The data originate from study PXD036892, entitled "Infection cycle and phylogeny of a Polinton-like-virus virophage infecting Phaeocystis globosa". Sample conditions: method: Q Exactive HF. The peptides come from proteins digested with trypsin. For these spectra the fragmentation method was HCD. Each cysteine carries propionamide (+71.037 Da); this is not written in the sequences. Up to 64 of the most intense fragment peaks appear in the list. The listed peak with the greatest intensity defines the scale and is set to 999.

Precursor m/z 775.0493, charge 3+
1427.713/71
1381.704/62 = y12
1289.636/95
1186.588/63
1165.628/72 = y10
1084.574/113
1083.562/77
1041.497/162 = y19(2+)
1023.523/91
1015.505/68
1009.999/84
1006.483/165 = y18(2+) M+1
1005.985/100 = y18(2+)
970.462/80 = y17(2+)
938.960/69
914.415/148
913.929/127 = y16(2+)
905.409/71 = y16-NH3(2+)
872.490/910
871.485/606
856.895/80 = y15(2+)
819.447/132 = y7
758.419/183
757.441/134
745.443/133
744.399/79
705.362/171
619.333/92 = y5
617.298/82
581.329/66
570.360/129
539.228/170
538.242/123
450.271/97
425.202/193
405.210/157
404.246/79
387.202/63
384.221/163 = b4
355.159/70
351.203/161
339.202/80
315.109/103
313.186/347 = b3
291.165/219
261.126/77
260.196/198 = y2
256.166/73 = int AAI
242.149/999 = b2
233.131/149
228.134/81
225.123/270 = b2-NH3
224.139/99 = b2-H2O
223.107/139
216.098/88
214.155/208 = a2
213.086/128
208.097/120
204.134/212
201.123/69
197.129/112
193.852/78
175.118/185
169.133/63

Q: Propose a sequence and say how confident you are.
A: LQAAINTDDTDAM[Oxidation]KSLTEEIK
Chance of being right: 0.99

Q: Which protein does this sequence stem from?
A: Chaperone protein DnaK (dnaK, A0A891ZMK7, Phaeocystis globosa), residues 566 to 586.

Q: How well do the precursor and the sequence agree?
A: The theoretical value, m/z 775.0493, yields a relative error of 0.0 ppm.

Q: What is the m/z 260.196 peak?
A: At m/z 260.196: y2, corresponding to the last 2 residues (IK), charge 1+.